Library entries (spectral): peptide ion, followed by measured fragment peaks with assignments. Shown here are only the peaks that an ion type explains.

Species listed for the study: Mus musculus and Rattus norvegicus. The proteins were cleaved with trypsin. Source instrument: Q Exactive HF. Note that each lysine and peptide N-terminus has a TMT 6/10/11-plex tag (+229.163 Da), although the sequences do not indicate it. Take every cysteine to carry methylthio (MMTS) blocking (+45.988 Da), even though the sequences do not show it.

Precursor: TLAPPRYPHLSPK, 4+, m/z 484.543
[110.071:58] (imm H)
[112.087:6] (imm R-NH3)
[136.075:16] (imm Y)
[173.128:6] (int(LS-CO))
[201.122:6] (int(LS))
[230.169:100] (whole tag)
[237.166:19] (y2^2)
[303.221:5] (a1)
[331.216:18] (b1)
[351.212:5] (int(PPR))
[376.273:69] (y1)
[416.304:4] (a2)
[421.576:11] (b9^3)
[433.273:29] (b6^2)
[444.299:29] (b2)
[473.326:73] (y2)
[480.290:7] (precursor-NH3^4)
[480.540:4] (precursor-NH3^4 iso1)
[488.280:16] (b11^3)
[514.806:23] (b7^2)
[515.337:36] (b3)
[560.357:27] (y3)
[563.332:17] (b8^2)
[631.860:64] (b9^2)
[653.383:4] (y9-H2O^2)
[673.441:4] (y4)
[688.404:4] (b10^2)
[722.913:4] (b11-H2O^2)
Probability correct: 99%

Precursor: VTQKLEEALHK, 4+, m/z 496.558
[110.071:26] (imm H)
[230.169:100] (whole tag)
[257.169:16] (y2^2)
[301.242:8] (a1)
[329.237:3] (b1)
[376.273:55] (y1)
[430.284:6] (b2)
[458.302:11] (b4^2)
[513.330:18] (y2)
[514.845:7] (b5^2)
[558.341:3] (b3)
[579.362:9] (b6^2)
[643.887:22] (b7^2)
[679.404:24] (b8^2)
[735.947:12] (b9^2)
Probability correct: 99%

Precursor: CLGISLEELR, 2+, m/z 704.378
[112.086:7] (imm R-NH3)
[158.091:33] (y1-NH3)
[173.127:19] (int(IS-CO))
[175.118:58] (y1)
[201.122:7] (int(IS))
[215.137:7] (int(LE-CO))
[230.169:100] (whole tag)
[243.132:6] (int(LE))
[271.173:16] (y2-NH3)
[288.201:59] (y2)
[351.168:8] (a1)
[379.165:43] (b1)
[417.242:18] (y3)
[464.253:18] (a2)
[492.248:29] (b2)
[549.268:45] (b3)
[662.352:24] (b4)
[749.382:17] (b5)
[862.466:7] (b6)
[899.476:18] (y8-NH3)
[916.505:18] (y8)
[991.509:21] (b7)
[1029.590:15] (y9)
[1120.554:45] (b8)
Probability correct: 99%

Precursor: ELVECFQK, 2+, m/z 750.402
[120.080:8] (imm F)
[185.163:2] (int(LV-CO))
[201.123:1] (int(VE-CO))
[213.157:1] (int(LV))
[229.117:2] (int(VE))
[230.169:100] (whole tag)
[251.050:2] (int(EC-CO))
[279.044:2] (int(EC))
[331.216:43] (a1)
[359.211:84] (b1)
[376.273:23] (y1)
[444.299:18] (a2)
[472.294:45] (b2)
[487.302:2] (y2-NH3)
[504.330:12] (y2)
[543.367:9] (a3)
[571.362:26] (b3)
[651.400:9] (y3)
[672.405:3] (a4)
[700.403:24] (b4)
[741.394:6] (precursor-H2O^2)
[741.891:9] (precursor-NH3^2)
[800.392:15] (y4)
[849.400:6] (b5)
[929.435:15] (y5)
[996.471:6] (b6)
[1028.505:16] (y6)
[1124.522:7] (b7)
[1141.590:16] (y7)
Probability correct: 99%

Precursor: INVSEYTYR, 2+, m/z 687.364
[136.075:91] (imm Y)
[158.091:17] (y1-NH3)
[175.118:40] (y1)
[186.123:24] (int(NV-CO))
[214.117:7] (int(NV))
[217.081:6] (int(SE))
[230.169:100] (whole tag)
[237.122:20] (int(YT-CO))
[247.105:5] (int(YT-H2O))
[265.116:5] (int(YT))
[315.257:31] (a1)
[321.153:17] (y2-NH3)
[338.180:5] (y2)
[343.252:25] (b1)
[429.301:6] (a2)
[439.228:4] (y3)
[457.294:43] (b2)
[528.366:16] (a3)
[556.361:16] (b3)
[602.289:20] (y4)
[625.384:4] (b4-H2O)
[643.394:16] (b4)
[678.360:16] (precursor-H2O^2)
[744.441:11] (a5)
[772.435:23] (b5)
[818.366:5] (y6)
[935.496:20] (b6)
[1018.537:6] (b7-H2O)
[1031.473:25] (y8)
[1036.546:15] (b7)
Probability correct: 99%